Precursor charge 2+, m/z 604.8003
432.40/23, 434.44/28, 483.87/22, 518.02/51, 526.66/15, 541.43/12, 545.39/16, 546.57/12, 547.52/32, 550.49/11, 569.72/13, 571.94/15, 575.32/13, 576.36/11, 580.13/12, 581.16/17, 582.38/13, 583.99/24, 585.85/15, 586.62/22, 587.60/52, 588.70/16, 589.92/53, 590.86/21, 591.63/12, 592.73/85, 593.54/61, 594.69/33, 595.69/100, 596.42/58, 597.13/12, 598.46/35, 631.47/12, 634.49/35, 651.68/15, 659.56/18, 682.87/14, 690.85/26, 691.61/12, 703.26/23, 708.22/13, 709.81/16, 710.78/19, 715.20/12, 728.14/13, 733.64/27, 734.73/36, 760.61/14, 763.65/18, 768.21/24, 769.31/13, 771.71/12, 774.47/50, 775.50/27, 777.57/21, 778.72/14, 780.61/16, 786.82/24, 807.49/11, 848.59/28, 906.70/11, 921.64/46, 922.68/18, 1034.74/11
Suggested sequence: SSLFDNLEAGR [confident]
Modifications: none; Formula: C51H81N15O19; Precursor mass error: +2.3 ppm; Cleavages seen: 7 of 10; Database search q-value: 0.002; Source protein: t-SNARE coiled-coil homology domain-containing protein (SELMODRAFT_147316, D8REG1); Species: Selaginella moellendorffii
Peak identities: 595.69: precursor-H2O^2; 518.02: y9^2; 774.47: y7; 921.64: y8; 775.50: y7 iso1; 432.40: y4; 777.57: b7; 922.68: y8 iso1; 659.56: y6; 545.39: y5; 778.72: b7 iso1; 550.49: b5; 906.70: b8; 1034.74: y9 or b10

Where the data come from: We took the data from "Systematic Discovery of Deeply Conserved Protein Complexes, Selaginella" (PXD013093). The specimen is from Selaginella moellendorffii. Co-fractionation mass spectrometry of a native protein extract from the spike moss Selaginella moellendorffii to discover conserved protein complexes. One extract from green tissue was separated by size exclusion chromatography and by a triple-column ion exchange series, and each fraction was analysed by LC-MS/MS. The protease here was trypsin. Measurements were performed with Orbitrap Fusion Lumos as the instrument. Expect fragment mass errors of up to 0.5 m/z.